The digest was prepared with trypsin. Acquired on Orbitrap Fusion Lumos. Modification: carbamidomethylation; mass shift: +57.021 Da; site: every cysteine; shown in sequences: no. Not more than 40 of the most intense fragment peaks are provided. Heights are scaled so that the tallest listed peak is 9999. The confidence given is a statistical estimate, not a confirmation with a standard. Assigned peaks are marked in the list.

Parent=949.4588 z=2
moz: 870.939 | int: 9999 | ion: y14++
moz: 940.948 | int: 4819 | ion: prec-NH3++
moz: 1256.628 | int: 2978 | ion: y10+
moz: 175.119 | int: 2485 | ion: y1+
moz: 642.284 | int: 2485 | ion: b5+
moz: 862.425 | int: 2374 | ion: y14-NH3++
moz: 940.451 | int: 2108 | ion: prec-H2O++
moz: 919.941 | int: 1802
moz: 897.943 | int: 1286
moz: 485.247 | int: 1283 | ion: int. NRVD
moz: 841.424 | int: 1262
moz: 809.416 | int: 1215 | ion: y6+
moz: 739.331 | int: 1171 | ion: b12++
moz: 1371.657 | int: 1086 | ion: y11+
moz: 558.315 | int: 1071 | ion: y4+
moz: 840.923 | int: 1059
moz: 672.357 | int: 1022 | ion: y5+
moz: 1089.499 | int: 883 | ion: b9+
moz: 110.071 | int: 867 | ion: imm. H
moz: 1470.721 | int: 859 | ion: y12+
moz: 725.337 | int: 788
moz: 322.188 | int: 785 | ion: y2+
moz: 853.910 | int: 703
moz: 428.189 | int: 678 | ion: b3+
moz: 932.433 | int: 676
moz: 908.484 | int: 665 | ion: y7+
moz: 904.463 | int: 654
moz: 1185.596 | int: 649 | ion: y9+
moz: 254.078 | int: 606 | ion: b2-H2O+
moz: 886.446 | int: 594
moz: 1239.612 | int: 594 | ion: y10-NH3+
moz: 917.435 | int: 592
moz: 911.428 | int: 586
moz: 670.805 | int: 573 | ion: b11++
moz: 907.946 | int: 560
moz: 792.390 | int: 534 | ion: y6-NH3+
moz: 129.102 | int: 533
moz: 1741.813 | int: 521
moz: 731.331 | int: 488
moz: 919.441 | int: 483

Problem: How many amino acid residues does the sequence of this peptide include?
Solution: It contains 15 residues.

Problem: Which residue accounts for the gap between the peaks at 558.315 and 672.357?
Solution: That is a gap of 114.042, so it matches asparagine (N) (residue mass 114.043).

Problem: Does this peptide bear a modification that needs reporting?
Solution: Modified: yes (acetylation on the N-terminus).

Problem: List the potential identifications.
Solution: (ac)-DNRVDANYVHNHVFR (prob. 0.85)

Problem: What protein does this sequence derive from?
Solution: Outer membrane protein Omp28 (CTM58_08620, A0A2M8TW29), residues 183 to 197; the same sequence is also encoded elsewhere (other genes: 1).